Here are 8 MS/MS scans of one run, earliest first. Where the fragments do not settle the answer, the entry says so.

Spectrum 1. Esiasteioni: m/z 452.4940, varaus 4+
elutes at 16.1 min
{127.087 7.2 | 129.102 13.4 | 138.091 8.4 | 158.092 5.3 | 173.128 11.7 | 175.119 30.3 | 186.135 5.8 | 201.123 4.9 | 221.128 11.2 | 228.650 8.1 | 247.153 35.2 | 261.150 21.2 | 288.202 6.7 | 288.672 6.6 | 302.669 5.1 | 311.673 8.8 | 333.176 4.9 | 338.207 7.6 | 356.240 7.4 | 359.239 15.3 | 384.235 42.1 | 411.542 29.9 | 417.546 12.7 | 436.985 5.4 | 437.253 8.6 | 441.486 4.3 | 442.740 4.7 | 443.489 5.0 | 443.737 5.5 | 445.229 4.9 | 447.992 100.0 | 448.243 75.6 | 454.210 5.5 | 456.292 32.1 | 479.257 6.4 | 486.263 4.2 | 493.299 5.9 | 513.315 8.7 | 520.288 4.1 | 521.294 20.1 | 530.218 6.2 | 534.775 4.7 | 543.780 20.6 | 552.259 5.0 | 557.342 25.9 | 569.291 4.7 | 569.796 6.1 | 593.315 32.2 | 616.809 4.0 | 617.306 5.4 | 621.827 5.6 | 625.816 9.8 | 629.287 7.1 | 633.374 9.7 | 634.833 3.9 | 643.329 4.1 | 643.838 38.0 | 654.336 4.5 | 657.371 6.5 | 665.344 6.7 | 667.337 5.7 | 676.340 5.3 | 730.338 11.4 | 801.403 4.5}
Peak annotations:
  175.12 y1 +R
  288.20 y2 +I
  359.24 y3 +A
  456.29 y4 +P
  228.65 y4^2
  557.34 y5 +T
  801.40 y7 +ED
  479.26 y8^2 +R
  543.78 y9^2 +E
  593.32 y10^2 +V
  643.84 y11^2 +T
  384.24 b3 +(cam)-RIG
  521.29 b4 +H
  261.15 b4^2
  311.67 b5^2 +T
  625.82 b10^2
  417.55 b10^3
  676.34 b11^2 +T
  158.09 y1-NH3
  534.78 y9-H2O^2
  634.83 y11-H2O^2
  302.67 b5-H2O^2
  616.81 b10-H2O^2
  617.31 b10-NH3^2
  667.34 b11-H2O^2
  186.14 a1
  356.24 a3
  493.30 a4
  447.99 p-H2O^4
  448.24 p-NH3^4
  173.13 int. TV-CO
  201.12 int. TV
  486.26 int. TVER
  530.22 int. ERED
Interpretation: (cam)-RIGHTVEREDTPAIR (40%); else RIGH(cam)TVEREDTPAIR (25%)

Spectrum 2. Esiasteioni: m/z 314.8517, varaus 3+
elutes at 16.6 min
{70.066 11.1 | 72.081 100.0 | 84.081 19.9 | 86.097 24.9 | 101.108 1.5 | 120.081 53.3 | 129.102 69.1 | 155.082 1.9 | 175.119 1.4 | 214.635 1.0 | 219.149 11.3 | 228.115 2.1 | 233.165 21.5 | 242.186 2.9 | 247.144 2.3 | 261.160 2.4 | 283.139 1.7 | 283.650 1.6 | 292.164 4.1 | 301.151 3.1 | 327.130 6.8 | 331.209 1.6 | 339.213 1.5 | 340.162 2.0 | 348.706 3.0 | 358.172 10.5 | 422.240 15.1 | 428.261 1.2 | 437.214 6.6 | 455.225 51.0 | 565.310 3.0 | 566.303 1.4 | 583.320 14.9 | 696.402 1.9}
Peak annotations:
  301.15 y3 +N(-nh3)GK
  358.17 y4 +G
  455.23 y5 +P
  228.12 y5^2
  583.32 y6 +K
  292.16 y6^2
  696.40 y7 +I
  348.71 y7^2
  422.24 y8^2 +F
  247.14 b2 +VF
  129.10 y1-H2O
  283.14 y3-H2O
  340.16 y4-H2O
  283.65 y6-NH3^2
  219.15 a2
  155.08 int. PG
  233.17 int. FI-CO
  242.19 int. IK
  261.16 int. FI
  70.07 Imm-P
  72.08 Imm-V
  84.08 Imm-K-NH3
  86.10 Imm-L/I
  101.11 Imm-K
  120.08 Imm-F
Interpretation: VFIKPGN(-nh3)GK (70%)

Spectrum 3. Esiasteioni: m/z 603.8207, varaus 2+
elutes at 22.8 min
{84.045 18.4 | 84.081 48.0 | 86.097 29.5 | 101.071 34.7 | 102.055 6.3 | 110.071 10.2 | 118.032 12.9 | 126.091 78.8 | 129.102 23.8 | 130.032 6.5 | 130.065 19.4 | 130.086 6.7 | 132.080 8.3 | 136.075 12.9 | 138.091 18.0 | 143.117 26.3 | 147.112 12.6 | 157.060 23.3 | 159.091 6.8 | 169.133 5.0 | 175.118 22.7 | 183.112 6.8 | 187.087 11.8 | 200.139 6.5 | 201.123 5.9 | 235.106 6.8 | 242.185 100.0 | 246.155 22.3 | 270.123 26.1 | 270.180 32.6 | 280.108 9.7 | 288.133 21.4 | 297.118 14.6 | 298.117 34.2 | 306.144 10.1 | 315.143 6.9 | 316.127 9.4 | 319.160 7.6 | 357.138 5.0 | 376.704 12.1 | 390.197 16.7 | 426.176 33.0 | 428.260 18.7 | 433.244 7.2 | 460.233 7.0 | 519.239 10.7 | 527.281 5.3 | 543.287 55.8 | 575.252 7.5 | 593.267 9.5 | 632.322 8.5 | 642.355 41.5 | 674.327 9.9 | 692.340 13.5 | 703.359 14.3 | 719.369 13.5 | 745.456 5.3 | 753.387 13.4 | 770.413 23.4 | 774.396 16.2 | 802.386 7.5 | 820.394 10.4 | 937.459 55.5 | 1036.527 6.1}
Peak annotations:
  147.11 y1 +K
  319.16 y3 +GD
  390.20 y4 +A
  519.24 y5 +E
  632.32 y6 +I
  703.36 y7 +A
  774.40 y8 +A
  937.46 y9 +Y
  1036.53 y10 +V
  270.18 b2 +K(ac)V
  433.24 b3 +Y
  129.10 y1-H2O
  130.09 y1-NH3
  460.23 y9-H2O^2
  143.12 a1
  242.19 a2
  306.14 int. YAA
  84.05 Imm-E-H2O
  84.08 Imm-K-NH3
  86.10 Imm-L/I
  102.06 Imm-E
  126.09 Imm-K(ac)-NH3
  136.08 Imm-Y
Interpretation: K(ac)VYAAIEAGDK (90%)
Mods: acetylation on K1
Bond coverage: 9 of 10

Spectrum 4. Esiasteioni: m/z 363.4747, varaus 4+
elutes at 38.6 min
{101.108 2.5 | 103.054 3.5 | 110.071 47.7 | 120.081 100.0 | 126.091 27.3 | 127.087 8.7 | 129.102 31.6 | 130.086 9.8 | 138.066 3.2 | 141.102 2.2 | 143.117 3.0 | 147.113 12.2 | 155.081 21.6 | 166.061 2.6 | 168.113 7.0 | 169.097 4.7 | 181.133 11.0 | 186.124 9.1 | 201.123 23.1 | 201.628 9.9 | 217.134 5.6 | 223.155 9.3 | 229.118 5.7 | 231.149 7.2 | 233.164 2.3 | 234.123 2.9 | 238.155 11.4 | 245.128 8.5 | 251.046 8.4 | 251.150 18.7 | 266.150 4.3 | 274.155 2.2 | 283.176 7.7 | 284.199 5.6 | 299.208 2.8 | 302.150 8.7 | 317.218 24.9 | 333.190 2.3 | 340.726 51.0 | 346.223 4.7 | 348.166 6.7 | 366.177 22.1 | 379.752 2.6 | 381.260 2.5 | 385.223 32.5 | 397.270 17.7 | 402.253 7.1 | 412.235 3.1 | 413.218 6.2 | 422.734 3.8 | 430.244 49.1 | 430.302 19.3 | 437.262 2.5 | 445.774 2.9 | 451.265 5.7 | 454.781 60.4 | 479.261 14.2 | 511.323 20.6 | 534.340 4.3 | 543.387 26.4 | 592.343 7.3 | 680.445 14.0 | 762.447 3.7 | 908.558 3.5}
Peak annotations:
  147.11 y1 +K
  317.22 y2 +K(ac)
  430.30 y3 +L
  543.39 y4 +L
  680.45 y5 +H
  340.73 y5^2
  397.27 y6^2 +L
  908.56 y7 +D
  454.78 y7^2
  511.32 y8^2 +I
  186.12 b2 +KG
  283.18 b3 +P
  430.24 b4 +F
  129.10 y1-H2O
  130.09 y1-NH3
  299.21 y2-H2O
  445.77 y7-H2O^2
  168.11 b2-H2O
  169.10 b2-NH3
  266.15 b3-NH3
  412.24 b4-H2O
  413.22 b4-NH3
  101.11 a1
  402.25 a4
  127.09 int. GP-CO
  155.08 int. GP
  201.12 int. ID-CO
  217.13 int. PF-CO
  223.16 int. LH-CO
  229.12 int. ID
  245.13 int. PF
  251.15 int. LH
  284.20 int. LK(ac)
  302.15 int. GPF
  366.18 int. DLH
  479.26 int. IDLH
  534.34 int. HLLK(ac)
  110.07 Imm-H
  120.08 Imm-F
  126.09 Imm-K(ac)-NH3
  143.12 Imm-K(ac)
Interpretation: KGPFIDLHLLK(ac)K (90%)
Mods: acetylation on K11
Bond coverage: 10 of 11

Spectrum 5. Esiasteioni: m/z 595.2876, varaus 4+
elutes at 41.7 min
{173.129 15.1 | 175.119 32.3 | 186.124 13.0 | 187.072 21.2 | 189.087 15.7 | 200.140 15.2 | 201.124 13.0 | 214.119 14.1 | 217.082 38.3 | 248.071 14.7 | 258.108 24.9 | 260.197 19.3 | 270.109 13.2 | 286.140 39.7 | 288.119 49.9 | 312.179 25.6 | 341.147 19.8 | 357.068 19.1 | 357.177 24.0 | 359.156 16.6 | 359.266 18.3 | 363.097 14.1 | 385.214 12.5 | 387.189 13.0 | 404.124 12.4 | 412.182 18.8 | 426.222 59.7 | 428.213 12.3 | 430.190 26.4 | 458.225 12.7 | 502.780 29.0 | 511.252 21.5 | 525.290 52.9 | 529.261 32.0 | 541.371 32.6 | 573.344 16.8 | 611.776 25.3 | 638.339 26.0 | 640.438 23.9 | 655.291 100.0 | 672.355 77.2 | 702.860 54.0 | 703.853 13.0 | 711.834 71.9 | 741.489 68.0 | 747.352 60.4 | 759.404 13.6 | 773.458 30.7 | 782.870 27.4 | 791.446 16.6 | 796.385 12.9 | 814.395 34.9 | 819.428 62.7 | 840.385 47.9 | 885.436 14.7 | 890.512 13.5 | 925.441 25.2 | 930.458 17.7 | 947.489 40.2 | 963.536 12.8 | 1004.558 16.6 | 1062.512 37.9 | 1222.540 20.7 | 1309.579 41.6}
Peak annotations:
  175.12 y1 +R
  312.18 y2 +H
  426.22 y3 +N
  525.29 y4 +V
  672.36 y5 +F
  819.43 y6 +F
  947.49 y7 +Q
  1062.51 y8 +D
  1222.54 y9 +C(cam)
  611.78 y9^2
  1309.58 y10 +S
  655.29 y10^2
  711.83 y11^2 +L
  747.35 y12^2 +A
  782.87 y13^2 +A
  840.39 y14^2 +D
  925.44 y15^2 +K(ac)
  359.16 b4
  430.19 b5 +A
  529.26 b6 +V
  814.40 b8 +K(ac)D
  885.44 b9 +A
  930.46 y7-NH3
  341.15 b4-H2O
  412.18 b5-H2O
  511.25 b6-H2O
  796.39 b8-H2O
  173.13 int. LS-CO
  186.12 int. VN-CO
  187.07 int. DA
  189.09 int. SE-CO
  201.12 int. LS
  214.12 int. VN
  217.08 int. SE
  248.07 int. SC(cam)
  258.11 int. DAA
  270.11 int. ASE-H2O
  286.14 int. K(ac)D
  288.12 int. ASE
  357.18 int. K(ac)DA
  363.10 int. SC(cam)D
  387.19 int. SEAV
  404.12 int. C(cam)DQ
  428.21 int. K(ac)DAA
Interpretation: AASEAVK(ac)DAALSC(cam)DQFFVNHR (90%)
Mods: acetylation on K7 and carbamidomethylation on C13
Bond coverage: 17 of 20

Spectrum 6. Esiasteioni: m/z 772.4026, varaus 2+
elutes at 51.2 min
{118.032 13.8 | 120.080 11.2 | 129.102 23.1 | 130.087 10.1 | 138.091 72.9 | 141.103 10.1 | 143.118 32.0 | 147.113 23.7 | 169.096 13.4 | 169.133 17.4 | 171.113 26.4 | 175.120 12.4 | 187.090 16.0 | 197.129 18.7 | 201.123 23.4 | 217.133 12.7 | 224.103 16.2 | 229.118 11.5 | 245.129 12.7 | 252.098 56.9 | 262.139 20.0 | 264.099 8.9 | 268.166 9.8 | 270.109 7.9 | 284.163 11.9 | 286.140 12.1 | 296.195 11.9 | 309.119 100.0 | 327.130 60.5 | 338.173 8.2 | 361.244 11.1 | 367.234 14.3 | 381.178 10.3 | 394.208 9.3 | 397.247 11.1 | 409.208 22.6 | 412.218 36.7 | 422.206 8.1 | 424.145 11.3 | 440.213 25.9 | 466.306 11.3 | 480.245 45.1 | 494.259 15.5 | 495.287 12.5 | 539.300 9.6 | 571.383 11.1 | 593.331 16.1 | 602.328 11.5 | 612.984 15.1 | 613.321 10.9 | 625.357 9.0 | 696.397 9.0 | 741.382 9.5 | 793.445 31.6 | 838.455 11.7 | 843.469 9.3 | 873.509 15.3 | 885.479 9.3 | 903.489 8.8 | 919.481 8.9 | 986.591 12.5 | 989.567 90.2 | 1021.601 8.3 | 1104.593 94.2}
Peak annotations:
  147.11 y1 +K
  262.14 y2 +D
  409.21 y3 +F
  480.25 y4 +A
  593.33 y5 +I
  793.45 y7 +SL
  989.57 y9 +PV
  495.29 y9^2
  1104.59 y10 +D
  270.11 b3 +D(-h2o)AT
  327.13 b4 +G
  440.21 b5 +I
  129.10 y1-H2O
  130.09 y1-NH3
  252.10 b3-H2O
  309.12 b4-H2O
  422.21 b5-H2O
  412.22 a5
  143.12 int. GI-CO
  169.13 int. PV-CO
  171.11 int. GI
  197.13 int. PV
  201.12 int. SL
  229.12 int. ID
  286.14 int. GID
  397.25 int. PVSL
  120.08 Imm-F
Interpretation: D(-h2o)ATGIDPVSLIAFDK (60%); else DAT(-h2o)GIDPVSLIAFDK (25%)

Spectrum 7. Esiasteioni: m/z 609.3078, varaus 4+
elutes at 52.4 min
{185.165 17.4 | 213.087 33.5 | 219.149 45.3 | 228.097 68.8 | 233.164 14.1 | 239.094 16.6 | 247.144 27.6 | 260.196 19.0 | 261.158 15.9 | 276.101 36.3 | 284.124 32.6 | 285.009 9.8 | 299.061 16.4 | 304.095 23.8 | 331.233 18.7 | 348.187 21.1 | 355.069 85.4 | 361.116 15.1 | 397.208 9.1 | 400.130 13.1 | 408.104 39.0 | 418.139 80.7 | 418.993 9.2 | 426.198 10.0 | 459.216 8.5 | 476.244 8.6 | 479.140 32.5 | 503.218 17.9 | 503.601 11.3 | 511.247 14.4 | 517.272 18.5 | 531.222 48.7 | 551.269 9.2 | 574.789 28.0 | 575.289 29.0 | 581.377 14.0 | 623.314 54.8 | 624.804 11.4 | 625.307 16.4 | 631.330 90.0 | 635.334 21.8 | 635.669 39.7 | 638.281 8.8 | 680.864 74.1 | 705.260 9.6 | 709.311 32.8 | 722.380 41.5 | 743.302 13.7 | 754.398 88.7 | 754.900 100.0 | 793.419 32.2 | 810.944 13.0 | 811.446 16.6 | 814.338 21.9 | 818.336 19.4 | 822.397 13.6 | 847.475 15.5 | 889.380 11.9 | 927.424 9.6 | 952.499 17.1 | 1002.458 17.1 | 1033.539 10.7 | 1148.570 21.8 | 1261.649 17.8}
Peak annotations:
  260.20 y2 +IK
  331.23 y3 +A
  581.38 y5 +HI
  847.48 y7 +HE
  1033.54 y9 +AD
  517.27 y9^2
  1148.57 y10 +D
  574.79 y10^2
  1261.65 y11 +I
  631.33 y11^2
  680.86 y12^2 +V
  754.40 y13^2 +F
  810.94 y14^2 +L
  952.50 y17^2 +PDA
  635.33 y17^3
  304.10 b2 +(cam)-DM
  361.12 b3 +G
  418.14 b4 +G
  531.22 b5 +L
  743.30 b7 +PD
  814.34 b8 +A
  927.42 b9 +L
  400.13 b4-H2O
  276.10 a2
  213.09 int. PD
  219.15 int. FV-CO
  233.16 int. LF-CO
  247.14 int. FV
  261.16 int. LF
  284.12 int. PDA
  397.21 int. LPDA
  575.29 y10^2 M+1
  635.67 y17^3 M+1
  754.90 y13^2 M+1
  811.45 y14^2 M+1
Interpretation: (cam)-DMGGLPDALFVIDADHEHIAIK (30%); else D(cam)MGGLPDALFVIDADHEHIAIK (25%); else DM(cam)GGLPDALFVIDADHEHIAIK (15%)

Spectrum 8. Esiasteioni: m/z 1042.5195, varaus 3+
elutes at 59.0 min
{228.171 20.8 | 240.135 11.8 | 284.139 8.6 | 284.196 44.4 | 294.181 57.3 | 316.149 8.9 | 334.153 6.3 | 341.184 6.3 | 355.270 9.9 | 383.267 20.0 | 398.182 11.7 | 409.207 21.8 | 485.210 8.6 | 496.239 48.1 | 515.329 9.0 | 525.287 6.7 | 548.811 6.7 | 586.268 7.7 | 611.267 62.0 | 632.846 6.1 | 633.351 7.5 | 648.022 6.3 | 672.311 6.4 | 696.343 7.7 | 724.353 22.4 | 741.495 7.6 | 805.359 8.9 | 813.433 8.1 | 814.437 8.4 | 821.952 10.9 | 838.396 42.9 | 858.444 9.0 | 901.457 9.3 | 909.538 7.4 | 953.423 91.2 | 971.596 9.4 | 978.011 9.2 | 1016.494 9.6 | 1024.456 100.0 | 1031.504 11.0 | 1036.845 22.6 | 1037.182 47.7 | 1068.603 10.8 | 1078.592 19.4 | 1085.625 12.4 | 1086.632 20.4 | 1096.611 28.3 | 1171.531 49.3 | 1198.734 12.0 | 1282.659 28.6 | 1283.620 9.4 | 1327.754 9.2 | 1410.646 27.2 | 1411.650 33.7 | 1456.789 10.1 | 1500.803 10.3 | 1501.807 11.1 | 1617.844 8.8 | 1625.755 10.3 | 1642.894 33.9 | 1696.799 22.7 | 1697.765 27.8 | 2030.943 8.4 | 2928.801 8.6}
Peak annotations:
  294.18 y2 +FK
  409.21 y3 +D
  496.24 y4 +S
  611.27 y5 +D
  724.35 y6 +L
  838.40 y7 +N
  953.42 y8 +D
  1024.46 y9 +A
  1171.53 y10 +F
  586.27 y10^2
  1410.65 y12 +KE(-h2o)
  1625.76 y14 +NT
  1696.80 y15 +A
  284.20 b3 +LGI
  383.27 b4 +V
  1096.61 b10
  548.81 b10^2
  1500.80 b13 +WFA
  858.44 b15^2 +NT
  978.01 b17^2 +KE(-h2o)
  1078.59 b10-H2O
  632.85 b11-H2O^2
  355.27 a4
  1036.85 p-NH3^3
  228.17 int. VK
  240.14 int. KE(-h2o)
  284.14 int. PW
  316.15 int. LDS
  334.15 int. WF
  341.18 int. TKE(-h2o)
  398.18 int. PWN
  633.35 b11-H2O^2 M+1
  1037.18 p-NH3^3 M+1
  1411.65 y12 M+1
  1501.81 b13 M+1
Interpretation: LGIVKPWNSTWFANTKE(-h2o)FADNLDSDFK (75%)

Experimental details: Sample conditions: method: data-dependent acquisition. Digestion was done with trypsin. For these spectra the fragmentation method was HCD.